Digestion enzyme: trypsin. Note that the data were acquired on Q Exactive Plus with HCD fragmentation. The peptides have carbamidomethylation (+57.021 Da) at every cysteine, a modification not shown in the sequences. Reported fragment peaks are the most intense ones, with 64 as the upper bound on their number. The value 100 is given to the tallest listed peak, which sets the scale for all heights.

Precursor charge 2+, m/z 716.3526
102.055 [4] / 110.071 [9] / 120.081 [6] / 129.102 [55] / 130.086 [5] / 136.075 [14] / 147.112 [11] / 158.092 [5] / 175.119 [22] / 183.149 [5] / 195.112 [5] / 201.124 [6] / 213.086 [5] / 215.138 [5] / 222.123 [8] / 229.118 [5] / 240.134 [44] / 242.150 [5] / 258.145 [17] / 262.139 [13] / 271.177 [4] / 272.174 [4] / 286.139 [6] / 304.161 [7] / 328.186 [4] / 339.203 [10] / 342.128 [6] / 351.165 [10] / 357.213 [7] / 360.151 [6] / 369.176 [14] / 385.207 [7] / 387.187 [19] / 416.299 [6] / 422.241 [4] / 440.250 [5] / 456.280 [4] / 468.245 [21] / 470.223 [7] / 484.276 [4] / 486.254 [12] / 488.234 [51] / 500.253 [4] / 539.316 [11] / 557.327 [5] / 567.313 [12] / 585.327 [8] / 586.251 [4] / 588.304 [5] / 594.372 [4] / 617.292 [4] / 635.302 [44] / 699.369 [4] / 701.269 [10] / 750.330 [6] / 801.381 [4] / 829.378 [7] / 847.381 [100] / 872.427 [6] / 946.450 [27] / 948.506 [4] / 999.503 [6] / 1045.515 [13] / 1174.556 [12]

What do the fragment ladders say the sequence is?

The precursor m/z of 716.3526 at charge 2+ translates to a neutral mass of 1430.691 Da.

The y series goes from the C-terminus, and its starting value is water plus a proton (19.018):
y1 147.112: +128.094 = K
y2 262.139: +115.027 = D
y4 488.234: +226.095 = maybe E + P; order not shown
y5 635.302: +147.068 = F
y6 750.330: +115.028 = D
y7 847.381: +97.051 = P
y8 946.450: +99.069 = V
y9 1045.515: +99.065 = V
y10 1174.556: +129.041 = E
Delta mass, final y ion to intact peptide (MH+): 257.14 = maybe E + K, or R + T; order not shown

Series: b; read from: N-terminus; start: a proton (1.007):
b2 258.145: +257.138 = maybe E + K, or R + T; order not shown
b3 387.187: +129.042 = E
b4 486.254: +99.067 = V
b5 585.327: +99.073 = V

That gives [257.138 Da]EVVPDF[226.095 Da]DK; these steps do not settle the rest.

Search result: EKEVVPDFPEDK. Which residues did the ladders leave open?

257.138: EK, 257.138 by calculation
226.095: PE, 226.095 by calculation
Its calculated mass is 1430.693 Da, and the precursor gives 1430.691.

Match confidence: 0.99
Peak labels:
  847.381 y7
  129.102 y1-H2O
  488.234 y4
  635.302 y5
  240.134 b2-H2O
  946.450 y8
  468.245 b4-H2O
  387.187 b3
  258.145 b2
  369.176 b3-H2O
  262.139 y2
  1045.515 y9
  1174.556 y10
  567.313 b5-H2O
  486.254 b4
  147.112 y1
  339.203 internal KEV-H2O
  585.327 b5
  357.213 internal KEV
  829.378 y7-H2O
  470.223 y4-H2O
  342.128 internal PED
  120.081 immonium F
  201.124 internal EV-CO
  750.330 y6
  130.086 y1-NH3
  557.327 a5
  229.118 internal EV
  213.086 internal PD
  102.055 a1
  456.280 internal KEVV
  328.186 internal EVV
  617.292 y5-H2O
  586.251 internal PDFPE